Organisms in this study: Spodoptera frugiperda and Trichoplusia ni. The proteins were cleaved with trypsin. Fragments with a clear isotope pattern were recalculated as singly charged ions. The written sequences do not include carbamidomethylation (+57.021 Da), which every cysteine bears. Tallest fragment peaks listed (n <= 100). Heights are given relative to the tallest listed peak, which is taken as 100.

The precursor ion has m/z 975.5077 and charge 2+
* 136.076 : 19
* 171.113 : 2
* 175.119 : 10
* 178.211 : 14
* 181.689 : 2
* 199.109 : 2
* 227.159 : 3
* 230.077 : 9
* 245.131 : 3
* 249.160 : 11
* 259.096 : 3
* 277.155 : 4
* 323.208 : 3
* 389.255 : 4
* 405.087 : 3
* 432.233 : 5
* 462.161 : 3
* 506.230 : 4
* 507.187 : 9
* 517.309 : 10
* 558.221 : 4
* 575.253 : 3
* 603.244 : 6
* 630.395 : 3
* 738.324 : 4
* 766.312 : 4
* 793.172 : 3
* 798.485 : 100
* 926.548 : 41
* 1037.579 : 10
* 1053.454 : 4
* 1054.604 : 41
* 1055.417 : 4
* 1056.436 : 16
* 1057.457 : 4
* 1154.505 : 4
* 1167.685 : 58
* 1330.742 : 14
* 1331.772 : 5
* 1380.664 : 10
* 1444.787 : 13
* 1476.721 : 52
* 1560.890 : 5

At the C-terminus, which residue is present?
Arginine [R].

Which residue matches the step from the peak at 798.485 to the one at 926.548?
Difference 128.063, in line with glutamine (Q) (residue mass 128.059).

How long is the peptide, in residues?
16 amino acid residues.

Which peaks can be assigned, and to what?
175.119 → y1
389.255 → y3
517.309 → y4
630.395 → y5
798.485 → y7
926.548 → y8
1054.604 → y9
1167.685 → y10
1330.742 → y11
1444.787 → y12
277.155 → b2
506.230 → b4
1037.579 → y9-NH3
603.244 → b5-NH3
766.312 → b6-NH3
249.160 → a2
230.077 → int. ND
507.187 → int. NDNY
136.076 → immonium Y

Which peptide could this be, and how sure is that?
1. YLNDNYLQQPAIQTIR (99%)

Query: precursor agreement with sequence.
The calculated m/z equals 975.5076; accordingly, the error equals +0.1 ppm.

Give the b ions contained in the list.
b2 and b4.